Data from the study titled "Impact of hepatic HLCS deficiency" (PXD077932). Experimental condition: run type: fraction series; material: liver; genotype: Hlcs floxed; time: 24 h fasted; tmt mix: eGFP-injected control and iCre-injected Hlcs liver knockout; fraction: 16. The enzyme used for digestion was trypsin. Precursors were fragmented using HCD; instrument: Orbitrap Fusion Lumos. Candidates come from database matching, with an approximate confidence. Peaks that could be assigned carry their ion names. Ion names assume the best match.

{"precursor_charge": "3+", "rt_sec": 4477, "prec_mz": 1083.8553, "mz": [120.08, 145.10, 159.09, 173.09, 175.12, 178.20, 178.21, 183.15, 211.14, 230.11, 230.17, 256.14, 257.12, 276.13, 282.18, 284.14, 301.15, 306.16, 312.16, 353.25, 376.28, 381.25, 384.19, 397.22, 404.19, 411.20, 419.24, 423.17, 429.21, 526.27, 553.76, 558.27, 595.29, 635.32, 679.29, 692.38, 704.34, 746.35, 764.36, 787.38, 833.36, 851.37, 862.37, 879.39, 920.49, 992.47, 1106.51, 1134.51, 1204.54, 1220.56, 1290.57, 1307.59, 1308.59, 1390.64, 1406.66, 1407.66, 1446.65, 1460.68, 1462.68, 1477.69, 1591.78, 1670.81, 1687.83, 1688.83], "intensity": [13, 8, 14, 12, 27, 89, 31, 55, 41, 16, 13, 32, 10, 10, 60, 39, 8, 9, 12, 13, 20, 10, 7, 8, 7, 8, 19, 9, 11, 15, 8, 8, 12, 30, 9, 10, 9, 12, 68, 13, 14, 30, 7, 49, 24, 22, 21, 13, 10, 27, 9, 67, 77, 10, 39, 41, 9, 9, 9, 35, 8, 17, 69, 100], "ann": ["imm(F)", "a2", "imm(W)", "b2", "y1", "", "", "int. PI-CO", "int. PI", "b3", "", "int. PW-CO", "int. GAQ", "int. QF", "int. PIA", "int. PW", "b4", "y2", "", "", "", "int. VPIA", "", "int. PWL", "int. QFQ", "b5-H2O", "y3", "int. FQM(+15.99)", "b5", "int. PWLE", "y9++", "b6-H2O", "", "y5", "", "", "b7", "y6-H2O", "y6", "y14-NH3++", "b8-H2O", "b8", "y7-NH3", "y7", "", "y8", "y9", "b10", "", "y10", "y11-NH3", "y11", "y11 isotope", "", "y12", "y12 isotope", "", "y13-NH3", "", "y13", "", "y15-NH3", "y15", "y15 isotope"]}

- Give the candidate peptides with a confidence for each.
  TAGAQFQM(+15.99)PWLESVPIAVSNNIDESELMR
Assignment confidence: 99%